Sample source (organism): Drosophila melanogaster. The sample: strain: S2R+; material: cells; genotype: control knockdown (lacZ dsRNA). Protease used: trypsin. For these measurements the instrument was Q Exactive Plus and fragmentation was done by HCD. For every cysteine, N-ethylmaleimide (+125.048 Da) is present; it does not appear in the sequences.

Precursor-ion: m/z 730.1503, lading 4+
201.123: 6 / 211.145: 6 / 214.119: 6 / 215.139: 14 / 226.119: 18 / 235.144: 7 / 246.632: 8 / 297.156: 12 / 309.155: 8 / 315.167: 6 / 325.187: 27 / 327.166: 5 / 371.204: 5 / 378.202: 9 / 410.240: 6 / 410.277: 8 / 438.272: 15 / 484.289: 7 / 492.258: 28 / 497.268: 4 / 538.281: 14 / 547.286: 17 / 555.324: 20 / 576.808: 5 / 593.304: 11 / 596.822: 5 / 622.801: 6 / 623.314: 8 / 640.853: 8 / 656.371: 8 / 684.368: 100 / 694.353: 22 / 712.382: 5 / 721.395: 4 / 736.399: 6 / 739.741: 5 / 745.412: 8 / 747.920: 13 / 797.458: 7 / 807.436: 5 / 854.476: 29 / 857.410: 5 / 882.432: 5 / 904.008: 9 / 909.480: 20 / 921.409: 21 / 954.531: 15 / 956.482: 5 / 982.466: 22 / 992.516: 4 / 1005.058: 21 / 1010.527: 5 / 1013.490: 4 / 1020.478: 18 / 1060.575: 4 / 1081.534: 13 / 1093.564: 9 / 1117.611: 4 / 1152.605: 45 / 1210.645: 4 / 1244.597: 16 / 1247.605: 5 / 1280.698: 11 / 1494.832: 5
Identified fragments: 201.123 [int(TV)] | 214.119 [int(VN)] | 215.139 [int(TI)] | 226.119 [int(PQ)] | 246.632 [y4++] | 297.156 [y5++] | 309.155 [int(PQT-H2O)] | 315.167 [int(TVN)] | 327.166 [int(PQT)] | 371.204 [b3] | 484.289 [b4] | 492.258 [y4] | 547.286 [b10-H2O++] | 555.324 [b5] | 576.808 [y10++] | 593.304 [y5] | 596.822 [b11-H2O++] | 640.853 [y11++] | 656.371 [a6] | 684.368 [b6] | 694.353 [y6] | 712.382 [b13++] | 745.412 [y20+++] | 747.920 [y13++] | 797.458 [y14++] | 807.436 [y7] | 854.476 [y15++] | 904.008 [y16++] | 909.480 [b8] | 954.531 [y17++] | 992.516 [b9-H2O] | 1005.058 [y18++] | 1010.527 [b9] | 1060.575 [y19-NH3++] | 1093.564 [b10-H2O] | 1117.611 [y20++] | 1152.605 [y10] | 1210.645 [b11] | 1280.698 [y11] | 1494.832 [y13]
Best hit: RVDLAEPQTTVNVTIKPTFLTTPYGR
Match confidence: 99%
Also possible: none
Modified residues: none
Error: +0.4 ppm
Matched intensity: 70%
Cleavages seen: 16 of 25
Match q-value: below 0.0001
From protein: TEP1-F (Tep4, M9PDR0)
Position in protein: 562-587
Neutral mass: 2916.572 Da
Order taken from the database: R1-D3, P7-Q8, T14-I15, P17-F19, P23-R26